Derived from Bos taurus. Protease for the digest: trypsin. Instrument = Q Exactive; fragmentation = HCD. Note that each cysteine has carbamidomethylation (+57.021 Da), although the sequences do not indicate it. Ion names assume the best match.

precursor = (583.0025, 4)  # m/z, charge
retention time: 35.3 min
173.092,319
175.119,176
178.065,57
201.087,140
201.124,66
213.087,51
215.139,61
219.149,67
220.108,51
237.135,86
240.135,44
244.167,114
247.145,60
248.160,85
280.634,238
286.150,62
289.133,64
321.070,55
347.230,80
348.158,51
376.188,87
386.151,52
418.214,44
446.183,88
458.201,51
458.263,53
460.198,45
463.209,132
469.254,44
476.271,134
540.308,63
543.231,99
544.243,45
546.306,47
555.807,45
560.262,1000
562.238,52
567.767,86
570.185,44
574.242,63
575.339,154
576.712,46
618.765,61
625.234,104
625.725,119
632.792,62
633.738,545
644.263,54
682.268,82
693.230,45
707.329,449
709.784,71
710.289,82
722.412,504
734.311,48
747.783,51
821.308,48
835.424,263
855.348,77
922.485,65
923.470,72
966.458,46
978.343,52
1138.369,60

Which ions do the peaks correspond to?
y(1) 175.12; y(4)(2+) 280.63; y(2)-NH3 286.15; b(2) 289.13; int. CC 321.07; int. PCQ 386.15; y(6)(2+) 418.21; y(3)-NH3 446.18; int. DGMR 460.20; y(3) 463.21; y(4)-NH3 543.23; y(4) 560.26; b(9)(2+) 576.71; b(10)-NH3(2+) 625.23; b(10)(2+) 633.74; b(11)(2+) 682.27; b(5) 693.23; y(5) 707.33; b(12)(2+) 747.78; y(6) 835.42; y(7) 966.46

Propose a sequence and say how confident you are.
KCCEDGMRDNPMKFPCQR (0.99)

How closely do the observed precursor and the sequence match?
The theoretical m/z is 582.9995, which gives an error of +5.1 ppm.

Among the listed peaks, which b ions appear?
b2, b5, b9, b10, b11 and b12.

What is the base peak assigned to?
The peak at m/z 560.262 is assigned to y(4), which represents the last 4 residues (PCQR), charge 1+.

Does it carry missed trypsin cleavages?
3, located after K1, R8 and K13.